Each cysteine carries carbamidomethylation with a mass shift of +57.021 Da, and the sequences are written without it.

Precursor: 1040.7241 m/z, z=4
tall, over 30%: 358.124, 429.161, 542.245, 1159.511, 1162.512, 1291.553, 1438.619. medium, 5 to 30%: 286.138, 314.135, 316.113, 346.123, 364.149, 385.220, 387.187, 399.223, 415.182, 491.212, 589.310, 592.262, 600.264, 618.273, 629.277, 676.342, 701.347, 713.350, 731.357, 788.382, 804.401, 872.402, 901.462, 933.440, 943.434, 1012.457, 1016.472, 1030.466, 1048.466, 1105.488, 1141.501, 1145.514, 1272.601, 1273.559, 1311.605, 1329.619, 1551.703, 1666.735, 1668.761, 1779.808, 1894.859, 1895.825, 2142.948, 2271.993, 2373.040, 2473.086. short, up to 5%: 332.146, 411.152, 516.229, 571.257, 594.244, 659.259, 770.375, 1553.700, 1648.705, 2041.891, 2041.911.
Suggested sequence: [Acetyl]-ADEAISKDASELGLDETTETFDIDLFEGGDEQSGFHTK
Probability correct: 99%
Modified residues: acetylation on the N-terminus; Precursor error: +2.9 ppm; Matched intensity: 82%; Bonds covered: 28 of 37; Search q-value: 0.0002; Protein: Uncharacterized protein (BJF96_g8607, A0A2J8CKR7); Residues: 2-39; Observed mass: 4158.867 Da; Order not fixed by the main ion series: A1-E3, K7-D8, L14-T17, G34-F35, H36-K38
What each peak is: 286.138 (GLD internal); 314.135 (ETT-H2O internal); 316.113 (DEA internal); 332.146 (ETT internal); 346.123 (DET internal); 358.124 (b3); 364.149 (TFD internal); 385.220 (y3); 387.187 (SELG internal); 399.223 (LGLD internal); 411.152 (b4-H2O); 415.182 (GLDE internal); 429.161 (b4); 491.212 (FDID internal); 516.229 (y9-NH3²⁺); 542.245 (b5); 571.257 (b11-H2O²⁺); 589.310 (y5); 629.277 (b6); 676.342 (y6); 804.401 (y7); 872.402 (b8); 933.440 (y8); 943.434 (b9); 1012.457 (b10-H2O); 1030.466 (b10); 1048.466 (y9); 1105.488 (y10); 1141.501 (b11-H2O); 1159.511 (b11); 1162.512 (y11); 1272.601 (b12); 1291.553 (y12); 1311.605 (b13-H2O); 1329.619 (b13); 1438.619 (y13); 1551.703 (y14); 1648.705 (y15-H2O); 1666.735 (y15); 1668.761 (b16-H2O); 1779.808 (y16); 1894.859 (y17); 2041.911 (y18); 2142.948 (y19); 2271.993 (y20); 2373.040 (y21)

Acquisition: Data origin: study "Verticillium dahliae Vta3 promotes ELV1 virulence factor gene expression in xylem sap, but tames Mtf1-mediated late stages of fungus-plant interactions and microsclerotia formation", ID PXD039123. Sample source (organism): Verticillium dahliae JR2. The sample: strain: JR2; material: mycelium; medium: potato dextrose medium; time: 5 days growth; extract: GFP-Trap pull-down eluate. Protease for the digest: trypsin. The instrument was Q Exactive HF. Where isotope peaks gave a fragment's charge, it was converted to its singly charged m/z.